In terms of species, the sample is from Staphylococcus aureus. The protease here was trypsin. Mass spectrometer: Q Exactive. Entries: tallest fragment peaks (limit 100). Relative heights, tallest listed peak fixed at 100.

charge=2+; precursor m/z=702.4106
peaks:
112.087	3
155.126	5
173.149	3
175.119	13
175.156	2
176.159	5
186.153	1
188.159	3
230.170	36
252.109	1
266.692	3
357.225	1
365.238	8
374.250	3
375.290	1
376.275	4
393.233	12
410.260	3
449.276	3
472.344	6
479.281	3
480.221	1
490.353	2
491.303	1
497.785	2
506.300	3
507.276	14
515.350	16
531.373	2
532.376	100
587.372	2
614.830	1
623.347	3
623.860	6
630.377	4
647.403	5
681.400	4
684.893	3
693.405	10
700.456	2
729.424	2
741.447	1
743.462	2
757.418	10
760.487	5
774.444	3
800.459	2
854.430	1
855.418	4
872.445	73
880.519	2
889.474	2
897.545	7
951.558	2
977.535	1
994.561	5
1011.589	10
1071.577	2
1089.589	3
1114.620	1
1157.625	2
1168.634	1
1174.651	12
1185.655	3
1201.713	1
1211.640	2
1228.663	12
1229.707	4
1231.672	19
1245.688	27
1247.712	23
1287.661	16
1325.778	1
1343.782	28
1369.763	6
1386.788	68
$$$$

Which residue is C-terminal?
Arginine, symbol R.

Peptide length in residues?
7 amino acid residues.

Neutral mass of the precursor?
1402.807 Da = 2 × (m/z − 1.00728).

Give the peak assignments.
175.119 y1 +R, 532.376 y2 +K(tmt), 647.403 y3 +D, 760.487 y4 +L, 897.545 y5 +H, 449.276 y5++, 1011.589 y6 +N, 506.300 y6++, 393.233 b1 +(tmt)-Y, 507.276 b2 +N, 757.418 b4 +HL, 872.445 b5 +D, 1229.707 b6 +K(tmt), 515.350 y2-NH3, 630.377 y3-NH3, 743.462 y4-NH3, 880.519 y5-NH3, 994.561 y6-NH3, 497.785 y6-NH3++, 854.430 b5-H2O, 855.418 b5-NH3, 365.238 a1, 479.281 a2, 729.424 a4, 1201.713 a6, 693.405 precursor-H2O++, 252.109 int(NH), 480.221 int(NHLD), 112.087 imm. R-NH3, 230.170 whole tag

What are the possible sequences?
(tmt)-YNHLDK(tmt)R (secure, 99%)